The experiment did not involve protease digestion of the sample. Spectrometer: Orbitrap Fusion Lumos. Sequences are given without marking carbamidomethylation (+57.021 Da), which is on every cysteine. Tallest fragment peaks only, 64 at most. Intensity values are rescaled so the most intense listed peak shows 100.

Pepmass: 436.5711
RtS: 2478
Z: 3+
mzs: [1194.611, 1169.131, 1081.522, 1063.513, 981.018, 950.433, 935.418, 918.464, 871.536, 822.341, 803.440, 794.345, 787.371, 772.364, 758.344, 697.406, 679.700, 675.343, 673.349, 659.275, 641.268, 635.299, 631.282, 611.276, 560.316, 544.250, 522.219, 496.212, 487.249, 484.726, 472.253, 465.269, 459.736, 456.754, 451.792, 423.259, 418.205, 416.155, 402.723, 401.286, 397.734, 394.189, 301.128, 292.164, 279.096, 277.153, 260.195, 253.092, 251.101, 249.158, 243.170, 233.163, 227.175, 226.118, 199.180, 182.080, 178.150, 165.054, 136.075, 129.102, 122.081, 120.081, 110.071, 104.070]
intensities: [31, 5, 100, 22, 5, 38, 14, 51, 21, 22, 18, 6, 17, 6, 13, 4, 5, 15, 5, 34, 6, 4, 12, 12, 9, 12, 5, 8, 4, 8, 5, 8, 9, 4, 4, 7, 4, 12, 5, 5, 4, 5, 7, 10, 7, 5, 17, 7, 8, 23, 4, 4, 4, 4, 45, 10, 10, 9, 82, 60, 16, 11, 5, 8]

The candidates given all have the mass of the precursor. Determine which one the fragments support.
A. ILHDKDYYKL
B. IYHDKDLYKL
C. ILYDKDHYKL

Choice C, ILYDKDHYKL.

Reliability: almost certain
Ions assigned:
* 110.071 = immonium H
* 136.075 = immonium Y
* 199.180 = a2
* 227.175 = b2
* 243.170 = y2-NH3
* 249.158 = internal-LY-CO
* 251.101 = internal-YD-CO
* 253.092 = internal-DH
* 260.195 = y2
* 277.153 = internal-LY
* 279.096 = internal-YD
* 292.164 = internal-YK
* 301.128 = internal-HY
* 416.155 = internal-DHY
* 423.259 = y3
* 459.736 = y7^2
* 487.249 = b4-H2O
* 496.212 = internal-DKDH
* 522.219 = internal-YDKD
* 544.250 = internal-KDHY
* 560.316 = y4
* 675.343 = y5
* 803.440 = y6
* 918.464 = y7
* 1063.513 = y8-H2O
* 1081.522 = y8
* 1194.611 = y9